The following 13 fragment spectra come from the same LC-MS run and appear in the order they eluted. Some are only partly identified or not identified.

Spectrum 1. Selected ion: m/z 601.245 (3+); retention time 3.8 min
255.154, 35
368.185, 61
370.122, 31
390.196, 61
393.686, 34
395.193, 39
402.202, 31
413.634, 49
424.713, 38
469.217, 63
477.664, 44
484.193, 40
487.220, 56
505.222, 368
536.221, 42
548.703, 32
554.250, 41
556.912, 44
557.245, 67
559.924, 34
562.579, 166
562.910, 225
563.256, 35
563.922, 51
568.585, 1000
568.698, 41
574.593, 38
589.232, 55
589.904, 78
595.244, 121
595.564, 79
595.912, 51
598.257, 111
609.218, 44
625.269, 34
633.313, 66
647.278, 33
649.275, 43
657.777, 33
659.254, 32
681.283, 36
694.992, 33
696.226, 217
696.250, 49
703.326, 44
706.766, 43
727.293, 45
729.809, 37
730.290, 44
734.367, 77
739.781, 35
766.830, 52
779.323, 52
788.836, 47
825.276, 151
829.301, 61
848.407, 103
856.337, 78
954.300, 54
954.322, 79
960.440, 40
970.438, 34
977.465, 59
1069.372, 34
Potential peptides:
1. RADS(ph)GEEENTKN(deam)GGEK - 0.90
Mods: phosphorylation on S4 and deamidation on N12; Elemental formula: C66H109N22O35P; Order not shown by the fragments: R1-D3, S4-E6, G13-K16
What each peak is:
- 568.585: prec-98^3
- 505.222: y5
- 696.226: b6
- 825.276: b7
- 595.244: prec-18^3
- 598.257: b6-98
- 848.407: y8
- 954.322: b8
- 595.564: prec-17^3
- 856.337: b8-98
- 734.367: y7
- 633.313: y6
- 469.217: b5-98
- 390.196: y4
- 977.465: y9
- 487.220: y5-18
- 779.323: b15-98^2
- 727.293: b7-98
- 477.664: b8^2
- 730.290: y13^2
- 706.766: b12^2
- 536.221: b10-98^2
- 960.440: y9-17
- 424.713: y8^2
- 681.283: y13-98^2
- 657.777: b12-98^2

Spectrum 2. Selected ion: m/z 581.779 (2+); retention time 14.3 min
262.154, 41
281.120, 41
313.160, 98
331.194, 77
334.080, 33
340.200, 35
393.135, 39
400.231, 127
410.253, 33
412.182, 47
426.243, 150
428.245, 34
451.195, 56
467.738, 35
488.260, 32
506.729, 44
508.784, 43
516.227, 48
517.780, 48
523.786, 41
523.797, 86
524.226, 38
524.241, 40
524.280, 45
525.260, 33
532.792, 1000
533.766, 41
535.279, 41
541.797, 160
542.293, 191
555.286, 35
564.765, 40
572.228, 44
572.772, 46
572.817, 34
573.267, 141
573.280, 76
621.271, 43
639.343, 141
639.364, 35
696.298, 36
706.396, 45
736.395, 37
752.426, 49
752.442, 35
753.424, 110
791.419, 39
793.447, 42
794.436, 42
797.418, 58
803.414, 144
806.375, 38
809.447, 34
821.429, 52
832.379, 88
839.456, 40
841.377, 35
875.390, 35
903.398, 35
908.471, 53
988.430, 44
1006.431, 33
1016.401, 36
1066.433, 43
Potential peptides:
1. RS(ph)SLPPNSPK - 0.70
2. RSS(ph)LPPNSPK - 0.25
Same sequence; the site is what is uncertain.
What each peak is for the leading candidate:
- 532.792: prec-98^2
- 542.293: y5
- 426.243: b4-98
- 573.267: prec-17^2
- 639.343: y6
- 313.160: b3-98
- 832.379: b7
- 331.194: y3
- 451.195: b8-18^2
- 908.471: y9-98
- 821.429: b8-98
- 752.426: y7
- 572.772: prec-18^2
- 524.280: y5-18
- 988.430: y9-18
- 621.271: b5
- 262.154: b5-98^2
- 839.456: y8
- 393.135: b3-18
- 524.226: b4
- 525.260: y5-17

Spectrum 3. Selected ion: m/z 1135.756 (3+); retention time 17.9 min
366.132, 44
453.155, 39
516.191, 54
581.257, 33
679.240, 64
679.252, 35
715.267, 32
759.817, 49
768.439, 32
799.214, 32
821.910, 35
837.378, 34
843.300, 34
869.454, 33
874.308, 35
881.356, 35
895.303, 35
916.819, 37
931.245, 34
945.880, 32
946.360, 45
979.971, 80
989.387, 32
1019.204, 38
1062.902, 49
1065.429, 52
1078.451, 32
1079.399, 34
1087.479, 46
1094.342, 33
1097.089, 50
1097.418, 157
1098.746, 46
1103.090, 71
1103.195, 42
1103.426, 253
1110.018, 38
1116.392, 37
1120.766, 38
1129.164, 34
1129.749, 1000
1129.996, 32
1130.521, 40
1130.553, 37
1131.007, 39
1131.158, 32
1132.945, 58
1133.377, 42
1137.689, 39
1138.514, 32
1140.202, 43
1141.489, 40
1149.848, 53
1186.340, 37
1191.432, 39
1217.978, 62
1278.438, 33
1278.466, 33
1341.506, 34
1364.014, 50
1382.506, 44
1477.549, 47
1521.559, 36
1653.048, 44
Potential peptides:
1. ERS(ph)PEGPREEEAAGGEEESPDSS(ph)PHGEAS(ph)R - 0.20
2. ERS(ph)PEGPREEEAAGGEEES(ph)PDSS(ph)PHGEASR - 0.10
3. ERS(ph)PEGPREEEAAGGEEESPDS(ph)S(ph)PHGEASR - 0.10
4. ERS(ph)PEGPREEEAAGGEEES(ph)PDSSPHGEAS(ph)R - 0.05
Same sequence; the site is what is uncertain.
What each peak is for the leading candidate:
- 1129.749: prec-18^3
- 1103.426: prec-98^3 isotope
- 1103.090: prec-98^3
- 679.240: b5
- 1364.014: y25^2
- 759.817: b13^2
- 453.155: b3
- 881.356: b16^2
- 1278.466: b23-17^2
- 945.880: b17^2
- 989.387: y9-98

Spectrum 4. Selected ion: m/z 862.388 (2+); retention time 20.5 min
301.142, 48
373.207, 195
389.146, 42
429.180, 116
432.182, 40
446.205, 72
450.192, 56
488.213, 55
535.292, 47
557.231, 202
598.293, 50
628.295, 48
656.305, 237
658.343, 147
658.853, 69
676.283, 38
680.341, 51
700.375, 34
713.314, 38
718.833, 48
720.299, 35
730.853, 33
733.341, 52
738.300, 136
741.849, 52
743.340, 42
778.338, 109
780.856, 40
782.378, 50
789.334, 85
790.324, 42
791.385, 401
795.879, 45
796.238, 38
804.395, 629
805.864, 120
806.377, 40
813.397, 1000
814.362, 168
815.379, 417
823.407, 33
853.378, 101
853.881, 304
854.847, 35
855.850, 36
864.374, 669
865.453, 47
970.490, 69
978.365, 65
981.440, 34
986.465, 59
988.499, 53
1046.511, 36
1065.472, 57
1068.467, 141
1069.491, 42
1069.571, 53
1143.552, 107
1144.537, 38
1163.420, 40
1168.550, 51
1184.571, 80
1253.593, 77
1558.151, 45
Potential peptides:
1. PAMEQVSSRPTS(ph)PEK - 0.99
Mods: phosphorylation on S12; Elemental formula: C68H115N20O28PS; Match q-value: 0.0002; Order not shown by the fragments: P1-A2, M3-E4, S8-R9, P10-T11, P13-E14
What each peak is:
- 813.397: prec-98^2
- 853.881: prec-17^2
- 656.305: b6
- 557.231: b5
- 373.207: y3
- 1068.467: y9
- 738.300: y6
- 429.180: b4
- 778.338: y13^2
- 853.378: prec-18^2
- 789.334: b14^2
- 1184.571: b11
- 1253.593: b12-98
- 970.490: y9-98
- 986.465: b9
- 488.213: int MEQV
- 1069.571: y10-98
- 535.292: y10-98^2
- 389.146: int MEQ
- 743.340: b7
- 676.283: b12^2
- 720.299: y6-18
- 981.440: y8

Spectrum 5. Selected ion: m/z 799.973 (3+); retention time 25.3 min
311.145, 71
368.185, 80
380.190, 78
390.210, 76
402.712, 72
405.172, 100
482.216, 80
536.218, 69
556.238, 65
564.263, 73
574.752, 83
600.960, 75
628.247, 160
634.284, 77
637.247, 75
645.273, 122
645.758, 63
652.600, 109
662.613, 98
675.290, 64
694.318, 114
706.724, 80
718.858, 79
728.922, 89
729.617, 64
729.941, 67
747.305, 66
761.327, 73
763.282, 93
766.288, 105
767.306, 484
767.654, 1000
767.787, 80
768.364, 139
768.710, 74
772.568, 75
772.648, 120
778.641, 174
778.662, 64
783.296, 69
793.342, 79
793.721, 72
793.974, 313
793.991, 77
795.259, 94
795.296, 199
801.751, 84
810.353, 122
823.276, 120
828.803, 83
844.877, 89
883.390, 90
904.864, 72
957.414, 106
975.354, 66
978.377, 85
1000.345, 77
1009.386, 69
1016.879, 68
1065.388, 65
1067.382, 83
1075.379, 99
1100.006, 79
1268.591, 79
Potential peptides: no reliable match

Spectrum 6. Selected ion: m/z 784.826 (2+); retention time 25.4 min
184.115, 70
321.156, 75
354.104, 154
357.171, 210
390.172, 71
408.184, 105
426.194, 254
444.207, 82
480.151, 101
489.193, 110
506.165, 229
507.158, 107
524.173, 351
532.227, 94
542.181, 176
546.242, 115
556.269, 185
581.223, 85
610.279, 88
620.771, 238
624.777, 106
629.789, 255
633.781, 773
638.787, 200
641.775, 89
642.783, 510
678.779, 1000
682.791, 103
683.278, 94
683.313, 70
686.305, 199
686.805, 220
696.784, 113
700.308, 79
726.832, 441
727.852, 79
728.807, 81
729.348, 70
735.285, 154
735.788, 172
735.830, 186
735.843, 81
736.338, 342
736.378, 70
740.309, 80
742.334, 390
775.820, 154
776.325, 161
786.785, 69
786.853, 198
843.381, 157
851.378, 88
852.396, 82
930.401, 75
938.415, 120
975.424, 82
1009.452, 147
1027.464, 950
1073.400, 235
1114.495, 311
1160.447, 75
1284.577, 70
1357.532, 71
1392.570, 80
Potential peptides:
1. VSS(ph)TSPSTGEHELSA - 0.80
2. VSST(ph)SPSTGEHELSA - 0.10
3. VS(ph)STSPSTGEHELSA - 0.05
Same sequence; the site is what is uncertain.
What each peak is for the leading candidate:
- 1027.464: y10
- 642.783: y13-98^2
- 742.334: y7
- 524.173: b5-18
- 1114.495: y11
- 686.805: y14-98^2 isotope
- 357.171: b4-98
- 686.305: y14-98^2
- 556.269: y5
- 542.181: b5
- 735.788: y14^2 isotope
- 776.325: prec-18^2 isotope
- 843.381: y8
- 354.104: b3
- 735.285: y14^2
- 775.820: prec-18^2
- 1009.452: y10-18
- 696.784: b13^2
- 444.207: b5-98
- 735.843: prec-98^2
- 1392.570: b13
- 1284.577: y13-98

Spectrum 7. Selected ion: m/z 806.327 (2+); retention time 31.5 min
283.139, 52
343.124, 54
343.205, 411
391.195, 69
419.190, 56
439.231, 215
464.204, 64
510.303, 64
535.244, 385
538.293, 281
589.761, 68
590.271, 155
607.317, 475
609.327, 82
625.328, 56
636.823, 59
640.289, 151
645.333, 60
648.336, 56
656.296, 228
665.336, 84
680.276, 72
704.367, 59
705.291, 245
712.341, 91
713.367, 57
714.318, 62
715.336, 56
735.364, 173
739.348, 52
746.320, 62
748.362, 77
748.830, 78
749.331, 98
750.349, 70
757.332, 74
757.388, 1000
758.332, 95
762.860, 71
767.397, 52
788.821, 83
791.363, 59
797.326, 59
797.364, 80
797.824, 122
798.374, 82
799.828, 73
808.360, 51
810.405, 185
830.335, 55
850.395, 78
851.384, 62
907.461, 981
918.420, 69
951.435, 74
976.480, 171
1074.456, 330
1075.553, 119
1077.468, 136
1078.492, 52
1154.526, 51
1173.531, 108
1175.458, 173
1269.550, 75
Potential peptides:
1. SFTTGS(ph)TDSLASDSR - 0.95
Mods: phosphorylation on S6; Elemental formula: C61H99N18O31P; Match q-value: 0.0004; Order not shown by the fragments: S1-T4, G5-S6, S12-R15
What each peak is:
- 535.244: y5
- 735.364: y7
- 1175.458: y11
- 640.289: y13-98^2
- 1077.468: y11-98
- 797.824: prec-17^2
- 850.395: y8
- 757.332: prec-98^2
- 951.435: y9
- 680.276: y13-18^2
- 589.761: y12-98^2
- 464.204: y4
- 797.326: prec-18^2
- 419.190: b4-18
- 648.336: y6

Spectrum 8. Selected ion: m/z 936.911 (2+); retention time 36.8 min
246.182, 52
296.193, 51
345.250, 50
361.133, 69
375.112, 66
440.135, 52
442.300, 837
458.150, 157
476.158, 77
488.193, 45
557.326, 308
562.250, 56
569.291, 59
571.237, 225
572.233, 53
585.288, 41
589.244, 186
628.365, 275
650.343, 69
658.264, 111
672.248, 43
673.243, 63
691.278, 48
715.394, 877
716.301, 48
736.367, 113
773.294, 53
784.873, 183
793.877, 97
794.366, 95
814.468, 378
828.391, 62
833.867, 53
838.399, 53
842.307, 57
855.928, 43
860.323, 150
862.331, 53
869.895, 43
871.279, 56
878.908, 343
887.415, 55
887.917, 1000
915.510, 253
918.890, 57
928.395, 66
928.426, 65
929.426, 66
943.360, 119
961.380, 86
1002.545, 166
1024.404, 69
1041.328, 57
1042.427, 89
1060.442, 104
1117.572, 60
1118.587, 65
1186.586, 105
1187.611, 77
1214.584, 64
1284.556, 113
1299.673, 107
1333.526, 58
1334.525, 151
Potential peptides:
1. TSN(deam)GDLS(ph)DSTVSADPVVK - 0.90
Mods: deamidation on N3 and phosphorylation on S7; Elemental formula: C73H122N19O36P; Order not shown by the fragments: T1-G4, V17-K18
What each peak is:
- 887.917: prec-98^2
- 715.394: y7
- 442.300: y4
- 814.468: y8
- 557.326: y5
- 628.365: y6
- 915.510: y9
- 571.237: b6-18
- 589.244: b6
- 1002.545: y10
- 458.150: b5-18
- 860.323: b9-98
- 1284.556: y12
- 736.367: y15-98^2
- 658.264: b7-98
- 1299.673: y13-98
- 1186.586: y12-98
- 1060.442: b11-98
- 793.877: y16-98^2
- 961.380: b10-98
- 476.158: b5
- 650.343: y13-98^2
- 361.133: b4
- 928.395: prec-17^2
- 375.112: int SN(deam)GD
- 1117.572: y11
- 1333.526: b14-98
- 1041.328: b10-18
- 871.279: b8
- 833.867: y16-18^2
- 773.294: b8-98
- 246.182: y2
- 345.250: y3

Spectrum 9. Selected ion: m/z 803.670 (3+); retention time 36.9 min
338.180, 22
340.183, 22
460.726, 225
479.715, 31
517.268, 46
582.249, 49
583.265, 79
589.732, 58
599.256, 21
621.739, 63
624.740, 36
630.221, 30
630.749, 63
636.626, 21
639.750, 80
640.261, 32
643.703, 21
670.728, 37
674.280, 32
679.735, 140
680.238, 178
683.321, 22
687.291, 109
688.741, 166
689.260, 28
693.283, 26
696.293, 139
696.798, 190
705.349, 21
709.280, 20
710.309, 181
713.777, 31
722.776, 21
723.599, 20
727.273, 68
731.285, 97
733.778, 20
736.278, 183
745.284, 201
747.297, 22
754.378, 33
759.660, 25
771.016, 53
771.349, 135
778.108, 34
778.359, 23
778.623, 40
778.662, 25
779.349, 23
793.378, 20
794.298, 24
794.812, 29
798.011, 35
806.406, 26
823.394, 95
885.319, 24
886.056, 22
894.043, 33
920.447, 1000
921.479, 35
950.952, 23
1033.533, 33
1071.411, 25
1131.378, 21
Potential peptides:
1. YSC(cam)PREEEGS(ph)TIPIQEDYR - 0.45
2. YS(ph)C(cam)PREEEGSTIPIQEDYR - 0.40
Same sequence; the site is what is uncertain.
What each peak is for the leading candidate:
- 920.447: y7
- 460.726: y7^2
- 745.284: b12^2
- 696.798: b12-98^2 isotope
- 736.278: b12-18^2
- 710.309: y5
- 680.238: b11-17^2
- 688.741: b11^2
- 679.735: b11-18^2
- 696.293: b12-98^2
- 771.349: prec-98^3 isotope
- 823.394: y6
- 639.750: b11-98^2
- 771.016: prec-98^3
- 582.249: y4
- 517.268: y8^2
- 1033.533: y8
- 693.283: y5-17
- 950.952: y16-98^2
- 338.180: y2

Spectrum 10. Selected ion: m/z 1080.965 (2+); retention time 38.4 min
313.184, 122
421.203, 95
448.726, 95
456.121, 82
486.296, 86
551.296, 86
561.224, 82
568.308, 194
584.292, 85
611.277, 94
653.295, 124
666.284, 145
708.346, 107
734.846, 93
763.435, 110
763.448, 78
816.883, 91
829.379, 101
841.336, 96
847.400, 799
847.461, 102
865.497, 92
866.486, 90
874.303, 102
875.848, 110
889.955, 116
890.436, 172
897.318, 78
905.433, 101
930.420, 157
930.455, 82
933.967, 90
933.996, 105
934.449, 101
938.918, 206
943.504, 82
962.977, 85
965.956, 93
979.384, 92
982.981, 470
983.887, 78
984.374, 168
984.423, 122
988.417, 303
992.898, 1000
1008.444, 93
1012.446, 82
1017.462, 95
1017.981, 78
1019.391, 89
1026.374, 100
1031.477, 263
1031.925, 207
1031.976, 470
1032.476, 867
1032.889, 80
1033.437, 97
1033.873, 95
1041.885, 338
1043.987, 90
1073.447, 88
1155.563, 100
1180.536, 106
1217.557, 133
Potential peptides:
1. VSPSKS(ph)PSLS(ph)PSPPS(ph)PLEK - 0.40
2. VSPSKS(ph)PS(ph)LSPSPPS(ph)PLEK - 0.05
Same sequence; the site is what is uncertain.
What each peak is for the leading candidate:
- 1032.476: b10-98
- 847.400: y7
- 1031.976: prec-98^2
- 1031.477: y9
- 938.918: y17-98^2
- 568.308: b6-98
- 666.284: b6
- 653.295: y5
- 829.379: y7-18
- 486.296: y4

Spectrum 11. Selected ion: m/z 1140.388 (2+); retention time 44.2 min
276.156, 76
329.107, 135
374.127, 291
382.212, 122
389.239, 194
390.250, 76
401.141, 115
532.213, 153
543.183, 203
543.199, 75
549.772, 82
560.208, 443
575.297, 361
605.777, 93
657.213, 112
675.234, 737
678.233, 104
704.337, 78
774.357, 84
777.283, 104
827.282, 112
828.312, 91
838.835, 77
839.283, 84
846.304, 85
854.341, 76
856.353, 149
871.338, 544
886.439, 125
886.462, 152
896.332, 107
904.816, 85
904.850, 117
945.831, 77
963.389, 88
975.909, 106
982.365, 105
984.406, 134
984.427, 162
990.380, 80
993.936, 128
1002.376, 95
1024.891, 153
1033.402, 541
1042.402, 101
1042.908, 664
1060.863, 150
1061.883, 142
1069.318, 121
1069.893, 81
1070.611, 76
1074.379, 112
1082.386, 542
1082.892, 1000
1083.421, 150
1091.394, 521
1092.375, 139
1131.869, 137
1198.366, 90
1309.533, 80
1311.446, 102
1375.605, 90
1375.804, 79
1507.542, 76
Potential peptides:
1. DSGNWDTS(ph)GS(ph)ELS(ph)EGELEK - 0.50
2. DSGNWDT(ph)S(ph)GSELS(ph)EGELEK - 0.35
3. DSGNWDT(ph)SGS(ph)ELS(ph)EGELEK - 0.10
Same sequence; the site is what is uncertain.
What each peak is for the leading candidate:
- 1082.892: y18^2
- 675.234: b6
- 871.338: y7
- 1091.394: prec-98^2
- 560.208: b5
- 575.297: y5
- 374.127: b4
- 543.183: b5-17
- 389.239: y3
- 984.427: y8
- 532.213: a5
- 886.462: y8-98
- 1131.869: prec-17^2
- 1069.318: b10-98
- 904.850: y15-98^2
- 1074.379: y18-17^2
- 1311.446: b12-98
- 1198.366: b11-98
- 990.380: y17-98^2
- 704.337: y6
- 276.156: y2
- 1507.542: y13-98

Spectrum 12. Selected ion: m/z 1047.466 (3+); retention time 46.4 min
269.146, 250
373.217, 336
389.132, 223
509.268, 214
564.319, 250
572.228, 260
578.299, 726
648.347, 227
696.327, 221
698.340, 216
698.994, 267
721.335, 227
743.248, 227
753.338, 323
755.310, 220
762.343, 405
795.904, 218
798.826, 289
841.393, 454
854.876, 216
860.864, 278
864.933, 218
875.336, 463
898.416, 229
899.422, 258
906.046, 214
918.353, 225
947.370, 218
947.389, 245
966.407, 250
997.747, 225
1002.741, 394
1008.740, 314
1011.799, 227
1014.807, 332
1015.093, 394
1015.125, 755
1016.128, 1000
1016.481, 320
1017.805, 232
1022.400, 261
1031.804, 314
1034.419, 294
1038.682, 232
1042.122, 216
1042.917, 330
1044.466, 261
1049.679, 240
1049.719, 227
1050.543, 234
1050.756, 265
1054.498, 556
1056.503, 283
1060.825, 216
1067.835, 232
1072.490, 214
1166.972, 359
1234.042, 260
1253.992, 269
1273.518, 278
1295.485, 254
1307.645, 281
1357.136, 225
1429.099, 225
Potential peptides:
1. LAELHDELEKEPFEDGFANGEES(ph)TPTR - 0.15
2. LAELHDELEKEPFEDGFANGEEST(ph)PTR - 0.15
Same sequence; the site is what is uncertain.
What each peak is for the leading candidate:
- 373.217: y3
- 1014.807: prec-98^3
- 1307.645: b11
- 564.319: b5
- 898.416: b15^2

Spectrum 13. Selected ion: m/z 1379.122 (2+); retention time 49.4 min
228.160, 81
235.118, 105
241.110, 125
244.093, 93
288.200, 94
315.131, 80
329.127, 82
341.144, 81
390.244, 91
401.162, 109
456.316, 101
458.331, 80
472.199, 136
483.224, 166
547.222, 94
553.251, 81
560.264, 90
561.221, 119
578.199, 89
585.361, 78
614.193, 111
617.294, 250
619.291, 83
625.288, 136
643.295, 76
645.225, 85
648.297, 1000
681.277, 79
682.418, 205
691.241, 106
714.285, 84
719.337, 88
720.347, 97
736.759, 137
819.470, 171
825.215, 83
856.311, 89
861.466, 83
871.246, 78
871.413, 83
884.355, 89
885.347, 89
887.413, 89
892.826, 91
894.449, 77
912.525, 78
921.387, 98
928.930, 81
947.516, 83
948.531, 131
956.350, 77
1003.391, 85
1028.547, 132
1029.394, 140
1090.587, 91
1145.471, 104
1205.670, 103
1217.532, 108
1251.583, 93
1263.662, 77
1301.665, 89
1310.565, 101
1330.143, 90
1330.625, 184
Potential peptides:
1. AEDGVVLDSEDEVDS(ph)AVQHPELPVK - 0.80
2. AEDGVVLDS(ph)EDEVDSAVQHPELPVK - 0.10
Same sequence; the site is what is uncertain.
What each peak is for the leading candidate:
- 682.418: y6
- 819.470: y7
- 472.199: b5
- 456.316: y4
- 1330.143: prec-98^2
- 1301.665: y12-98
- 947.516: y8
- 553.251: b6-18
- 585.361: y5

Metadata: Source organism: Homo sapiens. Digestion: trypsin. Mass spectrometer used: autoflex.